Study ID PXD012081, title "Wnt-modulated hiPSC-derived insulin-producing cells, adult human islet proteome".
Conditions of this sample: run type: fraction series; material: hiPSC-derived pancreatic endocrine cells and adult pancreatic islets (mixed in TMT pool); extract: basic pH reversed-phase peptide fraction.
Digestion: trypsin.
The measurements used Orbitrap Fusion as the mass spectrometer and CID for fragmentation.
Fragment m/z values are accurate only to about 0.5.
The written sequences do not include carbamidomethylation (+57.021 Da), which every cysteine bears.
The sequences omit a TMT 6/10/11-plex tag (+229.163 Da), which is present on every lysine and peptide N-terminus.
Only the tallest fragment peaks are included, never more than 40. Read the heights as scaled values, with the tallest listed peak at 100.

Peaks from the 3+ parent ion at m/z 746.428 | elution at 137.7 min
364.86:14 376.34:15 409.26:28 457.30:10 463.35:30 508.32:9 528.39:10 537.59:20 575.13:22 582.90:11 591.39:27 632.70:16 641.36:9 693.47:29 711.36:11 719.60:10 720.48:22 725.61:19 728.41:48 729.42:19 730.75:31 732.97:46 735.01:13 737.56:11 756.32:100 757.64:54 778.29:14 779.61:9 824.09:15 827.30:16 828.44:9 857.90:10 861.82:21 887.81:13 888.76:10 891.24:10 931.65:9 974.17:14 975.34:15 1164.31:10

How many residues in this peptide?
Length: 17 residues.

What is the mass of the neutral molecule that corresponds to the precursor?
Multiplying (m/z − 1.00728) by 3 gives a neutral mass of 2236.262 Da.

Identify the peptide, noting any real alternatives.
AGVALDPPVDVFVHQSK (confident)

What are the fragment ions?
b(6) = 756.32, y(4) = 728.41, y(2) = 463.35, y(3) = 591.39, y(7)++ = 537.59, y(4) iso1 = 729.42, b(11)++ = 632.70, y(5) = 827.30, y(1) = 376.34, b(14)++ = 824.09, y(4)++ = 364.86, b(10)++ = 582.90, y(4)-NH3 = 711.36, y(14)++ = 891.24, b(3) = 457.30, b(4) = 528.39, y(5) iso1 = 828.44, b(5) = 641.36, b(16)++ or y(15)-H2O++ = 931.65

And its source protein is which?
Protein lin-28 homolog A (LIN28A, Q9H9Z2), residues 62 to 78.

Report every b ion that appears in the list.
b3, b4, b5, b6, b10, b11 and b14.

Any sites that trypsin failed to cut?
No.

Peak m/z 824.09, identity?
m/z 824.09 corresponds to b(14)++, i.e. the first 14 residues (AGVALDPPVDVFVH), charge 2+.